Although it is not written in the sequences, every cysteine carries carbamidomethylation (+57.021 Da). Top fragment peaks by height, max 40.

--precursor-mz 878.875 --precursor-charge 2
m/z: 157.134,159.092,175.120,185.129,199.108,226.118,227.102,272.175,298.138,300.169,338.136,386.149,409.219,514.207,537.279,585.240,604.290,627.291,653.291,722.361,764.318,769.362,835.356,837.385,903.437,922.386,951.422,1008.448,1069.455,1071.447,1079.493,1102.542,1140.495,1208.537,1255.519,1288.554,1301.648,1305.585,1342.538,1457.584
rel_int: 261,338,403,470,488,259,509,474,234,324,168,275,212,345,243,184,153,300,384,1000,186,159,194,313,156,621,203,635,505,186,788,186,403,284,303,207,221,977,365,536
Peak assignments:
y1: 175.120
y2: 272.175
y5: 604.290
y6: 764.318
y9: 1069.455
y10: 1140.495
y11: 1255.519
y12: 1342.538
y13: 1457.584
b2: 300.169
b7: 835.356
b8: 922.386
Imm-W: 159.092
Call: IWDSN(deam)AFSACSNMPR
How sure: almost certain, 99%
Modifications: deamidation on N5 | Monoisotopic mass: 1755.7345 Da | Organism: Cupriavidus metallidurans | Precursor neutral mass: 1755.735 Da | Order not shown by the fragments: I1-W2, S11-M13

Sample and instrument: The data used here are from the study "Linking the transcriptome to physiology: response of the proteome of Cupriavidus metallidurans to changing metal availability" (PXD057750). The sample material stems from Cupriavidus metallidurans CH34. Experimental condition: medium: Tris-buffered mineral salt medium with sodium gluconate. The digesting enzyme was trypsin. Acquired on Orbitrap Exploris 480 with HCD.